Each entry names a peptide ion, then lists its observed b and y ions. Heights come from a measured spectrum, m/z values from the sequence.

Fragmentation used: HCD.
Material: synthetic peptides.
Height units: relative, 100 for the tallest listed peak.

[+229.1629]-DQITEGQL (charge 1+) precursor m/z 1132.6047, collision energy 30
317.182 / 2% "y(3)";
345.197 / 47% "b(1)";
473.256 / 78% "b(2)";
547.272 / 1% "y(5)";
586.340 / 100% "b(3)";
687.387 / 57% "b(4)";
816.430 / 98% "b(5)";
873.452 / 46% "b(6)";
1001.510 / 70% "b(7)"

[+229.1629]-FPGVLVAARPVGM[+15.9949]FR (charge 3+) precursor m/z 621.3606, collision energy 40
175.119 / 51% "y(1)";
322.187 / 19% "y(2)";
361.686 / 2% "y(6)²⁺";
377.239 / 100% "b(1)";
526.244 / 2% "y(4)";
531.313 / 40% "b(3)";
570.858 / 23% "b(9)²⁺";
630.381 / 86% "b(4)";
697.430 / 12% "b(12)²⁺";
722.365 / 12% "y(6)";
743.465 / 63% "b(5)";
842.534 / 12% "b(6)";
844.481 / 2% "b(14)²⁺";
913.571 / 7% "b(7)";
984.608 / 5% "b(8)"

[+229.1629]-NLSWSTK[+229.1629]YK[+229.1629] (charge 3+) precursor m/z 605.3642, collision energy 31
344.213 / 60% "b(1)";
376.276 / 42% "y(1)";
448.802 / 21% "y(3)²⁺";
457.297 / 39% "b(2)";
499.326 / 28% "y(4)²⁺";
539.339 / 38% "y(2)";
542.842 / 45% "y(5)²⁺";
544.329 / 33% "b(3)";
635.882 / 45% "y(6)²⁺";
638.377 / 48% "b(7)²⁺";
679.398 / 100% "y(7)²⁺";
719.908 / 31% "b(8)²⁺";
730.409 / 17% "b(4)";
735.940 / 75% "y(8)²⁺";
817.441 / 14% "b(5)";
896.597 / 5% "y(3)";
918.488 / 7% "b(6)";
997.645 / 6% "y(4)";
1084.677 / 11% "y(5)"